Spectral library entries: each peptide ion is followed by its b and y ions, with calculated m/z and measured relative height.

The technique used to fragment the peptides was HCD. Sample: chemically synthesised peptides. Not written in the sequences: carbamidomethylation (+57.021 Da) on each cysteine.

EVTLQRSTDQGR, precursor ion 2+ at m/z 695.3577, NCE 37
175.119 (20) "y1"
229.118 (13) "b2"
232.140 (7) "y2"
330.166 (9) "b3"
360.199 (100) "y3"
576.274 (5) "y5"
630.836 (13) "y11++"
663.306 (28) "y6"
1030.516 (59) "b9"

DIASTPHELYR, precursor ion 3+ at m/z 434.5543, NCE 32
175.119 (13) "y1"
229.118 (17) "b2"
300.155 (1) "b3"
338.182 (6) "y2"
359.188 (69) "y5++"
407.714 (100) "y6++"
451.266 (16) "y3"
458.238 (8) "y7++"
501.754 (5) "y8++"
537.272 (14) "y9++"
580.309 (42) "y4"
717.368 (27) "y5"
814.421 (57) "y6"
915.468 (5) "y7"
1002.500 (2) "y8"

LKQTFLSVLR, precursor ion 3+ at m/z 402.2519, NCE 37
175.119 (42) "y1"
242.186 (6) "b2"
288.203 (27) "y2"
370.245 (7) "b3"
387.271 (19) "y3"
471.293 (5) "b4"
474.303 (100) "y4"
587.388 (24) "y5"
618.361 (5) "b5"
734.456 (1) "y6"
835.504 (2) "y7"
963.562 (1) "y8"

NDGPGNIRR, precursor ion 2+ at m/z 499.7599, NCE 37
175.119 (14) "y1"
230.077 (7) "b2"
287.099 (2) "b3"
356.714 (6) "y6++"
385.225 (100) "y7++"
442.738 (2) "y8++"
615.369 (1) "y5"
712.421 (2) "y6"
769.443 (2) "y7"
824.401 (2) "b8"

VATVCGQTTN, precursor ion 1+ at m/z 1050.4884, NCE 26
272.160 (14) "b3"
371.229 (17) "b4"
520.236 (16) "y5"
680.267 (100) "y6"
716.340 (51) "b7"
779.335 (19) "y7"
817.387 (26) "b8"
880.383 (20) "y8"
918.435 (17) "b9"

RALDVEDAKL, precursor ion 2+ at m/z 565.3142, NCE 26
132.102 (2) "y1"
260.197 (20) "y2"
331.234 (33) "y3"
341.230 (2) "b3"
342.687 (2) "b6++"
400.201 (4) "b7++"
435.719 (1) "b8++"
446.261 (4) "y4"
456.257 (17) "b4"
499.767 (6) "b9++"
555.325 (12) "b5"
575.304 (2) "y5"
674.372 (6) "y6"
684.367 (17) "b6"
799.394 (87) "b7"
870.432 (100) "b8"
998.527 (4) "b9"

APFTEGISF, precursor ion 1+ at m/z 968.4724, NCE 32
169.097 (72) "b2"
253.118 (36) "y2"
316.166 (62) "b3"
417.213 (79) "b4"
546.256 (64) "b5"
603.277 (100) "b6"
653.314 (13) "y6"
716.361 (71) "b7"
803.393 (15) "b8"
897.435 (13) "y8"

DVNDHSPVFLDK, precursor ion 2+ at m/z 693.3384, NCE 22
147.113 (36) "y1"
215.103 (21) "b2"
262.140 (58) "y2"
329.146 (9) "b3"
375.224 (25) "y3"
444.173 (21) "b4"
471.756 (23) "y8++"
506.230 (4) "b9++"
522.292 (32) "y4"
529.269 (8) "y9++"
562.772 (4) "b10++"
581.231 (40) "b5"
586.291 (100) "y10++"
620.286 (6) "b11++"
635.825 (68) "y11++"
668.263 (43) "b6"
718.413 (43) "y6"
805.445 (51) "y7"
864.385 (36) "b8"
942.504 (32) "y8"
1011.453 (28) "b9"
1057.531 (13) "y9"
1124.537 (40) "b10"
1171.574 (11) "y10"
1239.564 (36) "b11"

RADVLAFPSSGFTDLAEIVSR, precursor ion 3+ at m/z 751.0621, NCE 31
175.119 (6) "y1"
262.151 (12) "y2"
313.685 (2) "b6++"
343.172 (5) "b3"
361.219 (12) "y3"
387.219 (3) "b7++"
435.745 (1) "b8++"
442.241 (5) "b4"
474.303 (13) "y4"
479.261 (1) "b9++"
555.325 (13) "b5"
603.346 (24) "y5"
626.362 (58) "b6"
674.383 (39) "y6"
732.859 (1) "b14++"
739.878 (14) "y14++"
773.430 (100) "b7"
787.467 (22) "y7"
813.412 (3) "y15++"
902.494 (25) "y8"
957.515 (8) "b9"
1003.542 (36) "y9"
1044.547 (4) "b10"
1101.569 (18) "b11"
1150.610 (9) "y10"
1207.632 (12) "y11"
1248.637 (4) "b12"
1294.664 (7) "y12"
1381.696 (7) "y13"
1464.712 (3) "b14"
1478.749 (8) "y14"

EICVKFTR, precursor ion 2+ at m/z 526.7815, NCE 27
175.119 (14) "y1"
243.134 (14) "b2"
276.167 (11) "y2"
403.165 (21) "b3"
405.718 (100) "y6++"
423.235 (36) "y3"
462.260 (29) "y7++"
551.330 (57) "y4"
650.398 (36) "y5"
810.429 (75) "y6"

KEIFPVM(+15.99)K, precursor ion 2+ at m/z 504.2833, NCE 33
147.113 (21) "y1"
258.145 (16) "b2"
294.148 (49) "y2"
308.179 (7) "b5++"
371.229 (15) "b3"
393.217 (7) "y3"
490.269 (100) "y4"
518.297 (31) "b4"
615.350 (6) "b5"
637.338 (43) "y5"
714.419 (22) "b6"
750.422 (32) "y6"
861.454 (7) "b7"
879.464 (28) "y7"

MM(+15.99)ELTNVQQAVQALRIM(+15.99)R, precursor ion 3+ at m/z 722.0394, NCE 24
175.119 (1) "y1"
279.083 (39) "b2"
408.126 (25) "b3"
452.263 (2) "y7++"
521.210 (16) "b4"
537.316 (2) "y9++"
601.345 (5) "y10++"
622.258 (4) "b5"
665.375 (26) "y11++"
714.909 (13) "y12++"
736.300 (1) "b6"
771.930 (34) "y13++"
822.454 (79) "y14++"
835.369 (3) "b7"
878.996 (38) "y15++"
943.517 (100) "y16++"
1017.035 (10) "y17++"